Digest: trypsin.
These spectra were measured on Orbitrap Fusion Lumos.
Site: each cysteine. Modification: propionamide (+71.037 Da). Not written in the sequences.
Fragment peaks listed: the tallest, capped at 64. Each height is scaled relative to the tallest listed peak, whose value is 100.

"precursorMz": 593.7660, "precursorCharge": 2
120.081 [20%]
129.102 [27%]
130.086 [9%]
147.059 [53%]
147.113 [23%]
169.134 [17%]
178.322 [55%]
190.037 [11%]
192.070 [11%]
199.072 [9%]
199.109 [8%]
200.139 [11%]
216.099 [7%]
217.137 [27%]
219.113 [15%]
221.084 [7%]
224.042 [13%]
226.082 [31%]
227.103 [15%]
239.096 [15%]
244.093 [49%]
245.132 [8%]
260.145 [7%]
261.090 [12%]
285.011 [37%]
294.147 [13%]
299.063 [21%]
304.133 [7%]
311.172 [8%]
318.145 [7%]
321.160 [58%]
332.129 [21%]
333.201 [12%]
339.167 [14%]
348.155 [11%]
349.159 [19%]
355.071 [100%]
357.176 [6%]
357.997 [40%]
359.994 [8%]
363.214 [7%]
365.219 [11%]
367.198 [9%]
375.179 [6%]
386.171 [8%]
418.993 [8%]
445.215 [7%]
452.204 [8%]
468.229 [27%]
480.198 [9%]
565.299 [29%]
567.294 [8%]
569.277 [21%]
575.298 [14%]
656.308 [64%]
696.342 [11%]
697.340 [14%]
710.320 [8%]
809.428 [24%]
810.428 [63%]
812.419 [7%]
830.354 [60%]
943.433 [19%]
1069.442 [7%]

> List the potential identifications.
ENLCSTFCK (high)

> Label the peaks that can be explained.
147.113 = y1 | 321.160 = y2 | 468.229 = y3 | 569.277 = y4 | 656.308 = y5 | 830.354 = y6 | 943.433 = y7 | 244.093 = b2 | 357.176 = b3 | 129.102 = y1-H2O | 130.086 = y1-NH3 | 304.133 = y2-NH3 | 226.082 = b2-H2O | 339.167 = b3-H2O | 216.099 = a2 | 120.081 = F immonium

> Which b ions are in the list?
b2 and b3.

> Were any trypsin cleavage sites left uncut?
Zero missed sites.